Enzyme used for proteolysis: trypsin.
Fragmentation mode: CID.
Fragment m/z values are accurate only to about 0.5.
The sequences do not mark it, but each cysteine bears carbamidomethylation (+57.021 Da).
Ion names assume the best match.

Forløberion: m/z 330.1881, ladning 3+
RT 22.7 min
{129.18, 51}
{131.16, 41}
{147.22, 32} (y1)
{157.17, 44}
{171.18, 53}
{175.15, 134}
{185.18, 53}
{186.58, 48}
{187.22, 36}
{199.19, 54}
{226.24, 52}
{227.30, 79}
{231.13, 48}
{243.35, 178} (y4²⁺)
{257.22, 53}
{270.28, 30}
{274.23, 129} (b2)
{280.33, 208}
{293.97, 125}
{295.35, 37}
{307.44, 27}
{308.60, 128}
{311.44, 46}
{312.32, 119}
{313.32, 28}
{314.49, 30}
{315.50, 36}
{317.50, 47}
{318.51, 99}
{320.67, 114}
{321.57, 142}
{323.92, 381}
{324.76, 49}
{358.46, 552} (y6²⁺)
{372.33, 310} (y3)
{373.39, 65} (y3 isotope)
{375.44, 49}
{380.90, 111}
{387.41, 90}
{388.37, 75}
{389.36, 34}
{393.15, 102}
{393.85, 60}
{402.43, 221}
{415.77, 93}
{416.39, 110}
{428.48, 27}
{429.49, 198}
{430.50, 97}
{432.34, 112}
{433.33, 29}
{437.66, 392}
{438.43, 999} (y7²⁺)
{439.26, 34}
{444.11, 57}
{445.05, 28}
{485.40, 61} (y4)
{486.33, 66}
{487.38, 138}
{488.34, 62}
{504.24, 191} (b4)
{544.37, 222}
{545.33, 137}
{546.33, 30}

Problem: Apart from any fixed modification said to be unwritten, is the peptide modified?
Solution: Nope.

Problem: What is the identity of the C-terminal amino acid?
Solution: Lysine (K).

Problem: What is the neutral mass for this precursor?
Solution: That works out to 987.542 Da: (m/z − 1.00728) × 3.

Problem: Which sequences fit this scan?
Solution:
1. LCTEIPKK (confidence 0.98)

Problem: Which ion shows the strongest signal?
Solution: m/z 438.43 is assigned as y7²⁺, that is, the last 7 residues (CTEIPKK), charge 2+.

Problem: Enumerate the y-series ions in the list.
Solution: y1, y3, y4, y6 and y7.

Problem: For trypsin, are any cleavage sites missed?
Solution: Count: 1. Location: after K7.